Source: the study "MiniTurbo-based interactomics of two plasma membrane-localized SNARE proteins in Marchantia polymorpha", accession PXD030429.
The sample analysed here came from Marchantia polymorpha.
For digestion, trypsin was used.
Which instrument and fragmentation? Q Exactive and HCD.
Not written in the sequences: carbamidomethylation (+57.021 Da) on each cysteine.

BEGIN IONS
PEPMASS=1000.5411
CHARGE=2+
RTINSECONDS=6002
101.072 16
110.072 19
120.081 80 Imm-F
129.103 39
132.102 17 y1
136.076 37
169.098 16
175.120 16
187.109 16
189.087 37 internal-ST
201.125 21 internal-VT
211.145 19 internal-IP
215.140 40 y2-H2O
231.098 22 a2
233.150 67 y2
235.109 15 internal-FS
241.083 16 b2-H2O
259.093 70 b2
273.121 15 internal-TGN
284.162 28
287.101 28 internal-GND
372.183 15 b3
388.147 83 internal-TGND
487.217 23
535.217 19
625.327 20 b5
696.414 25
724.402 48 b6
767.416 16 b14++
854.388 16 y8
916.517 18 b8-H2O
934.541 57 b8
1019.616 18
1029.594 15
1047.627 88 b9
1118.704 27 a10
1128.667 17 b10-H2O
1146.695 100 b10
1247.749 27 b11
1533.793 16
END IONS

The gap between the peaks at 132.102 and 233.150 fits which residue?
Gap of 101.048 observed, consistent with residue mass 101.048 for threonine (T).

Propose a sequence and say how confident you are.
EEIPRVPIIVTGNDFSTL (high, 99%)

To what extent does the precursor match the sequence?
Taking 1000.5386 as the calculated m/z, the error equals +2.5 ppm.

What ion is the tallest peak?
The ion b10 gives the peak at m/z 1146.695; it corresponds to the first 10 residues (EEIPRVPIIV), charge 1+.